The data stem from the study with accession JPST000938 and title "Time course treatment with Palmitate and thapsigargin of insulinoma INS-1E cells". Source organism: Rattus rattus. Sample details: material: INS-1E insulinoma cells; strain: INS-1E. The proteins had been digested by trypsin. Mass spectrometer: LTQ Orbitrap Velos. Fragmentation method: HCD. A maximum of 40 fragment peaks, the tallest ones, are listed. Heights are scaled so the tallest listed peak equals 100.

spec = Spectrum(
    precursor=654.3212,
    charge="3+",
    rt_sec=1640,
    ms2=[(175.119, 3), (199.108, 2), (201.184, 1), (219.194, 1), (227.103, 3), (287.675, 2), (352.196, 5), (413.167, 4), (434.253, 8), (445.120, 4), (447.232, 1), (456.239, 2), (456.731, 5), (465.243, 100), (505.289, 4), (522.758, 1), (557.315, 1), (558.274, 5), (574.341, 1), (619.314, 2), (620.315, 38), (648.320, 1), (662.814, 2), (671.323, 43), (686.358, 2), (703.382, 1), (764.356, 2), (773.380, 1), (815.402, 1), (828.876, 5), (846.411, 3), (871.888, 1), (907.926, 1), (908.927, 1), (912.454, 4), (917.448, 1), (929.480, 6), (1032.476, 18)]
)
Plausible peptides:
- [+304.2054]-EADPEADPEEATRAR, very strong, 99%
PTMs: an iTRAQ 8-plex tag on the N-terminus | Chemical formula: C73[13C]7H129N24[15N]O32 | Theoretical neutral mass: 1959.9441 Da | Intensity explained: 93% | Bond coverage: 9 of 14 | Residues the ladder does not order: P4-E5, P8-E9, A11-A14
Fragment ions: y1 at 175.119, internal PE-28 at 199.108, internal PE at 227.103, y5^2 at 287.675, y6^2 at 352.196, internal ADPE at 413.167, b1 at 434.253, y8-18^2 at 456.239, y8-17^2 at 456.731, y8^2 at 465.243, b2 at 505.289, y9^2 at 522.758, y5-17 at 557.315, y10^2 at 558.274, y5 at 574.341, b3 at 620.315, parent-18^3 at 648.320, y12-17^2 at 662.814, y12^2 at 671.323, y6-17 at 686.358, y6 at 703.382, y14^2 at 764.356, y7-17 at 815.402, b5 at 846.411, y8-17 at 912.454, b6 at 917.448, y8 at 929.480, b7 at 1032.476